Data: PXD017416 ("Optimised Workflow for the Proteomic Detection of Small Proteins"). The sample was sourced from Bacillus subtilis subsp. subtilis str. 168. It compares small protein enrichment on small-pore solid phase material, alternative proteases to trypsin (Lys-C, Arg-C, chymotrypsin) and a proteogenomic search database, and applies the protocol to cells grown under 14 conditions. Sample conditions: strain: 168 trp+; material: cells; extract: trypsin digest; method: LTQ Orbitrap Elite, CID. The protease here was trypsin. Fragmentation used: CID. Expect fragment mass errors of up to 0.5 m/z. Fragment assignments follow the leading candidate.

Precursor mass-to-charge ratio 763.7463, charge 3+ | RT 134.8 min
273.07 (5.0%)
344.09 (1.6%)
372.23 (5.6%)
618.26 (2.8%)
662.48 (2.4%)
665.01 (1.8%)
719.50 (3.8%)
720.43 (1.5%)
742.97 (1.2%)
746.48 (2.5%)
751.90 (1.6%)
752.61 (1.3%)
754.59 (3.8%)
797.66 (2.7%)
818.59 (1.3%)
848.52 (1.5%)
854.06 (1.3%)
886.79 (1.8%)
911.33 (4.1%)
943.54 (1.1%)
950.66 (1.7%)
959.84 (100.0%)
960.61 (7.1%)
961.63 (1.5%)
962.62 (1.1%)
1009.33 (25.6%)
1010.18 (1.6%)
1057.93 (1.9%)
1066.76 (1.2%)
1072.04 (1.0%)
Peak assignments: [(273.07, "b2"), (372.23, "b3"), (662.48, "y6"), (719.50, "y7"), (720.43, "y7 M+1"), (797.66, "y15++"), (959.84, "y18++"), (1009.33, "y19++")]
Proposed peptides:
* [Carbamidomethyl]-TNVPNIYAIGDIIEGPPLAHK - likely